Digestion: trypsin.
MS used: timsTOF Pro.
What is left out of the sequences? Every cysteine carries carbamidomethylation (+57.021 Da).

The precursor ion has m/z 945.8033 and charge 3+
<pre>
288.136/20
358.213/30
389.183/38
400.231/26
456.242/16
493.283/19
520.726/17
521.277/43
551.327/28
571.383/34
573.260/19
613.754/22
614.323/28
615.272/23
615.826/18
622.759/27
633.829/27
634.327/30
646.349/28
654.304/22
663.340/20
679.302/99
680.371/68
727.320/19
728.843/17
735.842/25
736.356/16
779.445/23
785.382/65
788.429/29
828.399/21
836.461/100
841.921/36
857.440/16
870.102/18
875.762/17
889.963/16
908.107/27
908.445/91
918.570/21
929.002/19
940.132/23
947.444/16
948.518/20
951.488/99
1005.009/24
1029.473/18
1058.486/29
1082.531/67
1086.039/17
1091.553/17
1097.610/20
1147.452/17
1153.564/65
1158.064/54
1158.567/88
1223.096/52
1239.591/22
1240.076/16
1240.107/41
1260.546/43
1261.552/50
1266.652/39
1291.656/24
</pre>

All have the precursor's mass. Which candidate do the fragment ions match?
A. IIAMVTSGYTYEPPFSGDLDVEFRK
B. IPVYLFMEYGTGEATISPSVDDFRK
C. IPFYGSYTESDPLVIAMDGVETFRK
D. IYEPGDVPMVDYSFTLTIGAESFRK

The answer is C.

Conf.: 0.90
Close rivals: PIFYGSYTESDPLVIAMDGVETFRK (confidence 0.10)
Identified fragments (best match): 551.33 [y4], 680.37 [y5], 779.45 [y6], 836.46 [y7], 951.49 [y8], 1082.53 [y9], 1153.56 [y10], 1266.65 [y11], 633.83 [y11++], 788.43 [y14++], 1086.04 [y19++], 1158.06 [y21++], 1239.59 [y22++], 875.76 [y23+++], 908.11 [y24+++], 358.21 [b3], 521.28 [b4], 828.40 [b7], 1058.49 [b9], 1260.55 [b11], 663.34 [y5-NH3], 493.28 [a4], 940.13 [p-NH3+++], 634.33 [y11++ isotope], 1158.57 [y21++ isotope], 1261.55 [b11 isotope]